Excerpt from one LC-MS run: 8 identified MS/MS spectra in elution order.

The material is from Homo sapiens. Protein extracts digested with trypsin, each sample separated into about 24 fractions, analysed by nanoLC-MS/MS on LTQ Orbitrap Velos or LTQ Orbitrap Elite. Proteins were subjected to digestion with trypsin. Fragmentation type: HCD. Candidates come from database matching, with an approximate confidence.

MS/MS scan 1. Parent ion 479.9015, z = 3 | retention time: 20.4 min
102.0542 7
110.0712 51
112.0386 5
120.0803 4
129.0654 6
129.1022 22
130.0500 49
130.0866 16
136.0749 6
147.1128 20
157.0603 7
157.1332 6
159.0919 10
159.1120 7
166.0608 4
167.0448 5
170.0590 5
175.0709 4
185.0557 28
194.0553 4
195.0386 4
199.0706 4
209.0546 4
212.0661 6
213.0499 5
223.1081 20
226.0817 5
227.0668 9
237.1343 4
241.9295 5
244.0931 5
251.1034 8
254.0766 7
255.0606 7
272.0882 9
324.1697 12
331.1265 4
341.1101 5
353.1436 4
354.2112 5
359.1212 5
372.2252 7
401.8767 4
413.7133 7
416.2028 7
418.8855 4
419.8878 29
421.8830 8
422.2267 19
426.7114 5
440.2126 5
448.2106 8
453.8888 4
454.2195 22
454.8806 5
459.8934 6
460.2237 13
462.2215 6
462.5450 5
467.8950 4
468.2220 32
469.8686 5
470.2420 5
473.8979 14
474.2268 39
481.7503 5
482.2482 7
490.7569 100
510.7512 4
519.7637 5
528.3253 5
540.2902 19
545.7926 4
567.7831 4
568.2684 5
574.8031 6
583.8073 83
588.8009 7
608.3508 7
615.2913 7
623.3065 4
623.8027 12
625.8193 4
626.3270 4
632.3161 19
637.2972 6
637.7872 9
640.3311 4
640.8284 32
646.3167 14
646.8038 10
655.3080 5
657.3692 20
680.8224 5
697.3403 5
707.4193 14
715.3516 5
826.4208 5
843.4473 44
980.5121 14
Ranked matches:
1. [Acetyl]-DNSVHWERPQK (99%)
Chemical formula: C62H92N20O20; Precursor mass error: +2.1 ppm
Peak labels: y1 at 147.1128; y3 at 372.2252; y4 at 528.3253; y5 at 657.3692; y6 at 843.4473; y6++ at 422.2267; y7 at 980.5121; y7++ at 490.7569; y8++ at 540.2902; y9++ at 583.8073; y10++ at 640.8284; b2 at 272.0882; b3 at 359.1212; y1-H2O at 129.1022; y1-NH3 at 130.0866; y3-H2O at 354.2112; y6-NH3 at 826.4208; y6-NH3++ at 413.7133; y7-H2O++ at 481.7503; y7-NH3++ at 482.2482; y9-H2O++ at 574.8031; y10-NH3++ at 632.3161; b2-H2O at 254.0766; b2-NH3 at 255.0606; b3-H2O at 341.1101; b10-NH3++ at 637.7872; a1 at 130.0500; a2 at 244.0931; a3 at 331.1265; precursor-H2O+++ at 473.8979; precursor-NH3+++ at 474.2268; int(VH) at 237.1343; int(SVH) at 324.1697; E immonium at 102.0542; H immonium at 110.0712; W immonium at 159.0919

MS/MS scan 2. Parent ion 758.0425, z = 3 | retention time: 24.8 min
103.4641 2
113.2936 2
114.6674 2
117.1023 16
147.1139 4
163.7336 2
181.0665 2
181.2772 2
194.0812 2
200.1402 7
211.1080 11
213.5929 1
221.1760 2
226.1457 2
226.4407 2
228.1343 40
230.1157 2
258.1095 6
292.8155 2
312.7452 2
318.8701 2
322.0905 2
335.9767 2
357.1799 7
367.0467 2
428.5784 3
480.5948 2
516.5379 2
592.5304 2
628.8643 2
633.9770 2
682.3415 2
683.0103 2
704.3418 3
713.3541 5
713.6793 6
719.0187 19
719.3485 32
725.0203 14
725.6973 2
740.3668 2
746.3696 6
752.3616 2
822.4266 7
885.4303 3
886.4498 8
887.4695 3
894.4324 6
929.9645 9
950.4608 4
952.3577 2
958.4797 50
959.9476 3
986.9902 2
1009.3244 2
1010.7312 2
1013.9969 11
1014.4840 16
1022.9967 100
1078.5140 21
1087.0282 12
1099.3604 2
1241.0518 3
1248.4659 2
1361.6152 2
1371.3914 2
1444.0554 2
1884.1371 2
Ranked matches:
1. VQEGSQEEELRQANRELEK (90%)
Chemical formula: C92H154N30O37; Precursor mass error: -1.5 ppm
Peak labels: y1 at 147.1139; y10++ at 628.8643; y13++ at 822.4266; y14++ at 886.4498; y15++ at 929.9645; y16++ at 958.4797; y17++ at 1022.9967; y18++ at 1087.0282; y18+++ at 725.0203; b2 at 228.1343; b3 at 357.1799; y17-H2O++ at 1013.9969; y17-NH3++ at 1014.4840; y18-NH3++ at 1078.5140; b2-NH3 at 211.1080; a2 at 200.1402; precursor-NH3+++ at 752.3616; int(QE-CO) at 230.1157; int(QE) at 258.1095

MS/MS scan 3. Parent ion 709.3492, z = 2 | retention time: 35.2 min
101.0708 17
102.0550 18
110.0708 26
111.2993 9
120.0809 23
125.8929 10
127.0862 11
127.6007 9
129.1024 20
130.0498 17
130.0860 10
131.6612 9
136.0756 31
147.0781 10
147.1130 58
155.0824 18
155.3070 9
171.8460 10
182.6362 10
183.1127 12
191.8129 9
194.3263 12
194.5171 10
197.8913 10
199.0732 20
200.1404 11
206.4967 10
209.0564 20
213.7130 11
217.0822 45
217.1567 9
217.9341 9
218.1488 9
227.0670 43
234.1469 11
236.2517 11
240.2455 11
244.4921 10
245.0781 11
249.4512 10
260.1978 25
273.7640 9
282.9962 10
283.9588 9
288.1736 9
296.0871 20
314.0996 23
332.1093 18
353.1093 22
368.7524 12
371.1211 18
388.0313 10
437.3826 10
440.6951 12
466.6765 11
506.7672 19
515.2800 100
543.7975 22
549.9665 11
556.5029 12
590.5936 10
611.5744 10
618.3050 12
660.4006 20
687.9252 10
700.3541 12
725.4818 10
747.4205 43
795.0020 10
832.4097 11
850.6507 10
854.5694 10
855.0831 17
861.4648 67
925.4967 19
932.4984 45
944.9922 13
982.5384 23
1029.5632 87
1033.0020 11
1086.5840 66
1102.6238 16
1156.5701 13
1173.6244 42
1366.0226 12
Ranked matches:
1. [Acetyl]-DSSGPANSTADLLK (90%)
Chemical formula: C58H96N16O25; Precursor mass error: +7.5 ppm
Peak labels: y1 at 147.1130; y2 at 260.1978; y6 at 660.4006; y7 at 747.4205; y8 at 861.4648; y9 at 932.4984; y10 at 1029.5632; y10++ at 515.2800; y11 at 1086.5840; y11++ at 543.7975; y12 at 1173.6244; b2 at 245.0781; b3 at 332.1093; y1-H2O at 129.1024; y1-NH3 at 130.0860; y10-NH3++ at 506.7672; y12-NH3 at 1156.5701; b2-H2O at 227.0670; b3-H2O at 314.0996; b4-H2O at 371.1211; a1 at 130.0498; a2 at 217.0822; int(GP-CO) at 127.0862; int(GP) at 155.0824

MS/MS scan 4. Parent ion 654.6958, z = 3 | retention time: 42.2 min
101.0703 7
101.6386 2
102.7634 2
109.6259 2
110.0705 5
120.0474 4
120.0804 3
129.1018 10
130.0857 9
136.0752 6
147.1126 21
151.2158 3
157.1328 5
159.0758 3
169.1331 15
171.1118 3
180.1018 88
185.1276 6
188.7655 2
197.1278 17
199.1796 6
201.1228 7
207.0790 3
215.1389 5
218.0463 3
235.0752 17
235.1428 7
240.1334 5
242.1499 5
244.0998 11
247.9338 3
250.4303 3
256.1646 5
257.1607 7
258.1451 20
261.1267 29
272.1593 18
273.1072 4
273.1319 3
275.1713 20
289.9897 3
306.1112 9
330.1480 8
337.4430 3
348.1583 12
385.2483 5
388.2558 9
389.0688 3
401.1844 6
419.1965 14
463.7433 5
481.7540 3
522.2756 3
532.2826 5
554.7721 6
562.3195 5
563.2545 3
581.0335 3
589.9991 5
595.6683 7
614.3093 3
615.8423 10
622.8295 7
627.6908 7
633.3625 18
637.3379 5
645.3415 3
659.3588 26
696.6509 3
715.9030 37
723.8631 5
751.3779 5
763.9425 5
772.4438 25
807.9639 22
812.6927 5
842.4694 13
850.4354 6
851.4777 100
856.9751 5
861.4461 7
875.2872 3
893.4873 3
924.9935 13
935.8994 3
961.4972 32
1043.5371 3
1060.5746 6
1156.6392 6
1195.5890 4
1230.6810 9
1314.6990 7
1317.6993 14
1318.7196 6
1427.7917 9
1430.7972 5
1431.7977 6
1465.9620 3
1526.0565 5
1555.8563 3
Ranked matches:
1. LM[Oxidation]SALLSGLTDRNSVIQK (99%)
Chemical formula: C83H148N24O28S; Precursor mass error: +2.0 ppm
Peak labels: y1 at 147.1126; y2 at 275.1713; y3 at 388.2558; y9 at 1060.5746; y11 at 1230.6810; y11++ at 615.8423; y12++ at 659.3588; y13 at 1430.7972; y13++ at 715.9030; y14++ at 772.4438; y15++ at 807.9639; y16++ at 851.4777; y17++ at 924.9935; b2 at 261.1267; b3 at 348.1583; b4 at 419.1965; b5 at 532.2826; y1-H2O at 129.1018; y1-NH3 at 130.0857; y2-H2O at 257.1607; y2-NH3 at 258.1451; y9-NH3++ at 522.2756; y10-NH3 at 1156.6392; y16-H2O++ at 842.4694; b2-CH4SO at 197.1278; b3-H2O at 330.1480; b4-H2O at 401.1844; precursor-CH4SO+++ at 633.3625; int(AL-CO) at 157.1328; int(SA) at 159.0758; int(GL) at 171.1118; int(AL) at 185.1276; int(LS) at 201.1228; int(M[Oxidation]S-CO) at 207.0790; int(LT) at 215.1389; int(M[Oxidation]S) at 235.0752; int(IQ) at 242.1499; int(SAL) at 272.1593; int(M[Oxidation]SA) at 306.1112; Q immonium at 101.0703; y13 isotope at 1431.7977

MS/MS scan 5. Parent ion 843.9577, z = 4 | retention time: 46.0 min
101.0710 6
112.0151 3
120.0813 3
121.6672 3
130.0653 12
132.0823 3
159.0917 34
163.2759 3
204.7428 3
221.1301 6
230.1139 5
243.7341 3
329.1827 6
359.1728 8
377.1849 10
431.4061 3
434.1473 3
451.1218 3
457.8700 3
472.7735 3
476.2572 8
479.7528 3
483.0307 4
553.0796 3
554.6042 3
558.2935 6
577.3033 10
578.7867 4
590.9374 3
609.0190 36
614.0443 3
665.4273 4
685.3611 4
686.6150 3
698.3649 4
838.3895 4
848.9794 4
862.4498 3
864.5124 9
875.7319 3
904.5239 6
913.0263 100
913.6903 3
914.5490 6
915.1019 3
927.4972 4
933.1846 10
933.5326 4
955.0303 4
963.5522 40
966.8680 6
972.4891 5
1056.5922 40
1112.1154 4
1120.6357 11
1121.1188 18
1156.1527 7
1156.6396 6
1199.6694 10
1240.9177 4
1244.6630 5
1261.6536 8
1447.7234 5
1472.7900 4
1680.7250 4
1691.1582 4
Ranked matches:
1. FTQVTPTSLSAQWTPPNVQLTGYRVRVTPK (90%)
Chemical formula: C153H242N42O44; Precursor mass error: +0.8 ppm
Peak labels: y15++ at 864.5124; y16++ at 913.0263; y16+++ at 609.0190; y17++ at 963.5522; y18++ at 1056.5922; y19++ at 1120.6357; y20++ at 1156.1527; y21++ at 1199.6694; b3 at 377.1849; b4 at 476.2572; b5 at 577.3033; b8 at 862.4498; b12 at 1261.6536; b13 at 1447.7234; y16-NH3++ at 904.5239; y17-NH3++ at 955.0303; y19-NH3++ at 1112.1154; b3-H2O at 359.1728; a2 at 221.1301; int(TQ) at 230.1139; int(TQV) at 329.1827; Q immonium at 101.0710; F immonium at 120.0813; W immonium at 159.0917

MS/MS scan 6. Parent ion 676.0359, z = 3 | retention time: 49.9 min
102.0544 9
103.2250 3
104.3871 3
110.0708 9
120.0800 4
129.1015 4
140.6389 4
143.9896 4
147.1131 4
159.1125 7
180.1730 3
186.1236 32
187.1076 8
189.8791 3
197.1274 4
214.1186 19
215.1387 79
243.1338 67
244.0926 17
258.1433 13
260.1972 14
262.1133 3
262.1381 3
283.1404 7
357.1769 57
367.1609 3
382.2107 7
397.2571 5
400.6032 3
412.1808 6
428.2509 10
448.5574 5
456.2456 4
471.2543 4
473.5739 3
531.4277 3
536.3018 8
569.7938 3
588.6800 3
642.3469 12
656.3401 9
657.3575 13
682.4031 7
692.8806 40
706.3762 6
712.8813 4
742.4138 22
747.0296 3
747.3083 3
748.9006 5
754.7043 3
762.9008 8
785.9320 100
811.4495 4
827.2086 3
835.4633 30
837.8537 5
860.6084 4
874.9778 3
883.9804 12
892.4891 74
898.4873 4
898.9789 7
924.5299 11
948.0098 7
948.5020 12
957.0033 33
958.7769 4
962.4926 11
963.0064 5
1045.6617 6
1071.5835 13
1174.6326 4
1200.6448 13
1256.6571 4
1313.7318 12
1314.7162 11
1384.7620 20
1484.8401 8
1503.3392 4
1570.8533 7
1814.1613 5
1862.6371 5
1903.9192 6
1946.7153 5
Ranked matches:
1. LENVSVALEFLEREHIK (99%)
Chemical formula: C91H148N24O28; Precursor mass error: -1.8 ppm
Peak labels: y1 at 147.1131; y2 at 260.1972; y3 at 397.2571; y5 at 682.4031; y6 at 811.4495; y7 at 924.5299; y8 at 1071.5835; y8++ at 536.3018; y9 at 1200.6448; y10 at 1313.7318; y10++ at 657.3575; y11 at 1384.7620; y11++ at 692.8806; y12++ at 742.4138; y13 at 1570.8533; y13++ at 785.9320; y14++ at 835.4633; y15++ at 892.4891; y16++ at 957.0033; b2 at 243.1338; b3 at 357.1769; b4 at 456.2456; b6 at 642.3469; y1-H2O at 129.1015; y15-NH3++ at 883.9804; y16-H2O++ at 948.0098; y16-NH3++ at 948.5020; a2 at 215.1387; a4 at 428.2509; int(VS-CO) at 159.1125; int(NV-CO) at 186.1236; int(VS) at 187.1076; int(NV) at 214.1186; int(EN) at 244.0926; int(SVA) at 258.1433; E immonium at 102.0544; H immonium at 110.0708; F immonium at 120.0800

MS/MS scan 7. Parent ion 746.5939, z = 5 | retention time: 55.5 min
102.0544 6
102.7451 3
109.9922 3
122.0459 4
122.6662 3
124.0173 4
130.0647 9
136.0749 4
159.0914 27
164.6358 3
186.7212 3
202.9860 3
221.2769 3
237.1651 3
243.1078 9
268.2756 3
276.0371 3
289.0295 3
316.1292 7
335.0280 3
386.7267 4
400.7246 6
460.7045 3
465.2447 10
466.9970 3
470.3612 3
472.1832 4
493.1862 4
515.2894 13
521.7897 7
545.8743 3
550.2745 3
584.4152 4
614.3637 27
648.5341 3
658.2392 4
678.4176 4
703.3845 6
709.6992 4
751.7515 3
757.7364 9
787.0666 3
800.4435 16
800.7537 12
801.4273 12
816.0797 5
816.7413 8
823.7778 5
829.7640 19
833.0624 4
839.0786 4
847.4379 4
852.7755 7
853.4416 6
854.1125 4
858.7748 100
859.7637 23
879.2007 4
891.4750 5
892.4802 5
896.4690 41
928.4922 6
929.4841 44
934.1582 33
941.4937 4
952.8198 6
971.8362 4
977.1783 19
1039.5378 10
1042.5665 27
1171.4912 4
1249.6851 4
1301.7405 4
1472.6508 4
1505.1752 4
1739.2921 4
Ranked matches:
1. GRTVTVWELISSEYFTAEQRQELLRQFRTGK (90%)
Chemical formula: C166H262N48O50; Precursor mass error: -2.8 ppm
Peak labels: y17+++ at 703.3845; y18+++ at 757.7364; y19+++ at 800.7537; y20+++ at 829.7640; y21+++ at 858.7748; y22+++ at 896.4690; y23+++ at 934.1582; y24+++ at 977.1783; b5 at 515.2894; b6 at 614.3637; b7 at 800.4435; b7++ at 400.7246; b8 at 929.4841; b8++ at 465.2447; b9 at 1042.5665; b9++ at 521.7897; int(WE) at 316.1292; E immonium at 102.0544; Y immonium at 136.0749; W immonium at 159.0914

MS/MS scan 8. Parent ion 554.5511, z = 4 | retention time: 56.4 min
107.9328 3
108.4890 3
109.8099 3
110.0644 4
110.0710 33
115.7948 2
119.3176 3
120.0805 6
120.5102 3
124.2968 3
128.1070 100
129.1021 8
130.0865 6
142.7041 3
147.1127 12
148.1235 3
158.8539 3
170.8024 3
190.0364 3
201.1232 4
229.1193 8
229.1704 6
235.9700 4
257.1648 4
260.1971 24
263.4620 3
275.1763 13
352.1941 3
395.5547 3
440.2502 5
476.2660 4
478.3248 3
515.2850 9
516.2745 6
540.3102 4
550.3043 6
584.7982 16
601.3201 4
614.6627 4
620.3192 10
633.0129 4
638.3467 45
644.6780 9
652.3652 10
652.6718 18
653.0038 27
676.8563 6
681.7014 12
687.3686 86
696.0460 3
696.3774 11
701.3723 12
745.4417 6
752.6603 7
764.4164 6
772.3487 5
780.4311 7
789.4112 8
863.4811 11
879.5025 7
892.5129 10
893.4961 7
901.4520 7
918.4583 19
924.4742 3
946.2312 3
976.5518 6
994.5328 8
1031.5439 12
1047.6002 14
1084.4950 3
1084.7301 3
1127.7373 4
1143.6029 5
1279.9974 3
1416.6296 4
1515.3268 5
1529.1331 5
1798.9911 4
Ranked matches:
1. [Acetyl]-IFFRTGVLAHLEEERDLK (99%)
Chemical formula: C101H159N27O29; Precursor mass error: -2.0 ppm
Peak labels: y1 at 147.1127; y2 at 260.1971; y6 at 789.4112; y7 at 918.4583; y8 at 1031.5439; y8++ at 516.2745; y9++ at 584.7982; y10++ at 620.3192; y11++ at 676.8563; y16+++ at 638.3467; y17+++ at 687.3686; b6 at 764.4164; b7 at 863.4811; b8 at 976.5518; b9 at 1047.6002; b10+++ at 395.5547; b12+++ at 476.2660; b16+++ at 652.6718; y1-H2O at 129.1021; y1-NH3 at 130.0865; y4-H2O++ at 257.1648; a1 at 128.1070; a2 at 275.1763; precursor-NH3++++ at 550.3043; int(DL-CO) at 201.1232; int(DL) at 229.1193; H immonium at 110.0710; F immonium at 120.0805; b16+++ isotope at 653.0038